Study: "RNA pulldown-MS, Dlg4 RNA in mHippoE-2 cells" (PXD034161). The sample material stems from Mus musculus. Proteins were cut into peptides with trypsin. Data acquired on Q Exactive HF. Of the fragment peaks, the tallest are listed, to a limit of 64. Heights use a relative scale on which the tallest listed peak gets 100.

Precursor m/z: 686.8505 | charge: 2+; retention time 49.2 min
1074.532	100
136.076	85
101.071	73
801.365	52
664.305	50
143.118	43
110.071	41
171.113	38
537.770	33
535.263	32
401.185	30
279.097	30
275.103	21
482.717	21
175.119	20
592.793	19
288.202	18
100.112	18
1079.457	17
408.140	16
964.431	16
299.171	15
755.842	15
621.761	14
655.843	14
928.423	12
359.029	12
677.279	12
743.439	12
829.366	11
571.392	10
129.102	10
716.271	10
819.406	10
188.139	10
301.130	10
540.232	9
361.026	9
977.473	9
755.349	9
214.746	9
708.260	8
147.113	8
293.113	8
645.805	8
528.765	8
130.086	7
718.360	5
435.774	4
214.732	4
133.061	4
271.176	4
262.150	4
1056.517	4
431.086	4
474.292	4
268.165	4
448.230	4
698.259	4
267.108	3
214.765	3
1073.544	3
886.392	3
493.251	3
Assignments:
- 147.113: y1+
- 474.292: y4+
- 718.360: y6+
- 819.406: y7+
- 977.473: y9+
- 1074.532: y10+
- 537.770: y10++
- 171.113: b2+
- 299.171: b3+
- 129.102: y1-H2O+
- 130.086: y1-NH3+
- 1056.517: y10-H2O+
- 528.765: y10-H2O++
- 592.793: y11-H2O++
- 143.118: a2+
- 271.176: a3+
- 101.071: imm(Q)
Plausible peptides:
* GLQPGTTDQ[Deamidated]DLVK	almost certain
Molecular formula: C58H97N15O23
Monoisotopic mass: 1371.6882 Da
Mass error: -1.3 ppm
Share of listed intensity explained: 35%
Bonds covered: 7 of 12
Protein: RNA-binding motif, single-stranded-interacting protein 2 (Rbms2, Q8VC70)
Protein positions: 64-76
Protein's organism: Mus musculus
Order not shown by the fragments: G1-L2, G5-T6, D8-Q9, D10-V12